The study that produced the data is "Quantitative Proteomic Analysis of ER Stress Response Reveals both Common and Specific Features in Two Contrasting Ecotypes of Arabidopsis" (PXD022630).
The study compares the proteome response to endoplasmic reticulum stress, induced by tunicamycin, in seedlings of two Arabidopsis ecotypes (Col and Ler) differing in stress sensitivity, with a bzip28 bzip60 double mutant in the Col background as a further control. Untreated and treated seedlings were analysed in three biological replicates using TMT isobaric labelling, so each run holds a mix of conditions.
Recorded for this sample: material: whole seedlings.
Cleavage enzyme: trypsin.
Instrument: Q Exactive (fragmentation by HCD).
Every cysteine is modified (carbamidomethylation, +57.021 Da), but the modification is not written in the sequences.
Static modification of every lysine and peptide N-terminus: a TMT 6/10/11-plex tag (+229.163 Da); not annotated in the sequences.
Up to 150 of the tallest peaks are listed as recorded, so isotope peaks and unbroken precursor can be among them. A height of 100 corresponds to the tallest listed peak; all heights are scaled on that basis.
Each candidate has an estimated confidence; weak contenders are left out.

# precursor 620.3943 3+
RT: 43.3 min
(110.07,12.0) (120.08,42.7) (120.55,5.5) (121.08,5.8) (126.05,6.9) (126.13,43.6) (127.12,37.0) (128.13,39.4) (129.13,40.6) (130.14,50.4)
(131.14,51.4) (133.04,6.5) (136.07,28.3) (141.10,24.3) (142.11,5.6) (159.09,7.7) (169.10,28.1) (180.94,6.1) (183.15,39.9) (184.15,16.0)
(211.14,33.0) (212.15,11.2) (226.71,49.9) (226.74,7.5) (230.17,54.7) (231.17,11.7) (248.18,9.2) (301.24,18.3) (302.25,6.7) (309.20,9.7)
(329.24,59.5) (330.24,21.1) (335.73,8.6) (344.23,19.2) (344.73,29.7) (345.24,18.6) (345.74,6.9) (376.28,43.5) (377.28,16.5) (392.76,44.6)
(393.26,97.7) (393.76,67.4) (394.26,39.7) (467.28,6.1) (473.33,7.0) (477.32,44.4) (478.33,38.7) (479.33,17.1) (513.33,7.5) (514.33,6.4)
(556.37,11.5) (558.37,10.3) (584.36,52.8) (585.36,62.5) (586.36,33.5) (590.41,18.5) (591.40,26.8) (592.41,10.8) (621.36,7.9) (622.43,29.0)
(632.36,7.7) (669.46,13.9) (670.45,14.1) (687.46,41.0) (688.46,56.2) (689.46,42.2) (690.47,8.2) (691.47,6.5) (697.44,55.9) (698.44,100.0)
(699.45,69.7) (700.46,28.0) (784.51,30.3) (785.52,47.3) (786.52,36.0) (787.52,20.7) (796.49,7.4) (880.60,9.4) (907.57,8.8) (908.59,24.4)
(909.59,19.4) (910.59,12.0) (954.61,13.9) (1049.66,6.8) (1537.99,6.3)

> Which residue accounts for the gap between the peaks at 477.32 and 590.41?
With a residue mass of 113.08, leucine or isoleucine (L/I) matches the gap of 113.09.

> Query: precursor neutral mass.
Mass (neutral) 1858.161 Da, computed as (m/z − 1.00728) × 3.

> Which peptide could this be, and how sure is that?
  VPSALPLPAPPLTK, probability 99%

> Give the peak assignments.
376.28 y1 +K | 477.32 y2 +T | 590.41 y3 +L | 687.46 y4 +P | 344.23 y4²⁺ | 784.51 y5 +P | 392.76 y5²⁺ | 329.24 b1 +V | 513.33 b3 +PS | 584.36 b4 +A | 697.44 b5 +L | 907.57 b7 +PL | 669.46 y4-H2O | 301.24 a1 | 556.37 a4 | 230.17 cleaved tag | 126.13 reporter | 127.12 reporter | 128.13 reporter | 129.13 reporter | 130.14 reporter | 131.14 reporter | 231.17 cleaved tag M+1 | 302.25 a1 M+1 | 330.24 b1 M+1 | 377.28 y1 M+1